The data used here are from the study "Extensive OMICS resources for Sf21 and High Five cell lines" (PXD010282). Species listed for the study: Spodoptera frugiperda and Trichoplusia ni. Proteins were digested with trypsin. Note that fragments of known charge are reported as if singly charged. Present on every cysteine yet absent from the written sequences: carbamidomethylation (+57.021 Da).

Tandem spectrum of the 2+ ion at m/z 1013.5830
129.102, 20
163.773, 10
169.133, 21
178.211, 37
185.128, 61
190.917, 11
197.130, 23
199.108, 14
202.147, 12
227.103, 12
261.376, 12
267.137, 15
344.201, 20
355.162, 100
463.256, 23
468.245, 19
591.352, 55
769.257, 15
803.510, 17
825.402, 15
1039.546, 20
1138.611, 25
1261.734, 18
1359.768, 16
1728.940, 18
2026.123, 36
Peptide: LALPEQITQQTIVKPVFT
Estimated probability: 0.90
Calculated monoisotopic mass: 2025.1510 Da
Error: +0.2 ppm
Share of listed intensity explained: 54%
Bonds covered: 7 of 17
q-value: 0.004
Protein match: Protein PRRC2C-like (LOC113493000, A0A7E5VE28)
Residues: 921-938
Protein's organism: Trichoplusia ni
Observed mass: 2025.151 Da
Fragment annotation: 267.14 [y2] | 463.26 [y4] | 591.35 [y5] | 803.51 [y7] | 1261.73 [y11] | 1728.94 [y15] | 185.13 [b2] | 344.20 [internal PVF] | 355.16 [internal PEQ] | 468.25 [internal LPEQ]